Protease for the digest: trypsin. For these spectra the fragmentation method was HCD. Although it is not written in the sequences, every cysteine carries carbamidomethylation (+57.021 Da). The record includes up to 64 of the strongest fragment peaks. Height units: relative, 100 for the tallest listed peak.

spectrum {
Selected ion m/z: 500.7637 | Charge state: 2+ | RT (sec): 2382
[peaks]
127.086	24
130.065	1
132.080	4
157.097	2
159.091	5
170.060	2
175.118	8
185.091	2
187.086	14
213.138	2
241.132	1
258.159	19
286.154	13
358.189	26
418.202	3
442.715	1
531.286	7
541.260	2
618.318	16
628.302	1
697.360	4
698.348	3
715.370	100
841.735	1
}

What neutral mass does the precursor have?
Take the m/z, subtract 1.00728, multiply what remains by 2, and you get 999.513 Da.

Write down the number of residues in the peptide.
8 residues in total.

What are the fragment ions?
715.370 y6; 358.189 y6^2; 258.159 a2; 618.318 y5; 286.154 b2; 175.118 y1; 531.286 y4; 159.091 imm W; 697.360 y6-H2O; 698.348 y6-NH3; 418.202 y3; 185.091 internal PS; 541.260 internal PSLQD; 157.097 internal PS-CO; 442.715 y7-NH3^2

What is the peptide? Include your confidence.
VWPSLQDR (confidence 0.99)

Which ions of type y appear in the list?
y1, y3, y4, y5 and y6.

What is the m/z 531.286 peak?
For m/z 531.286, the assignment is y4: the last 4 residues (LQDR), charge 1+.

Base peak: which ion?
You are looking at y6 at m/z 715.370, which corresponds to the last 6 residues (PSLQDR), charge 1+.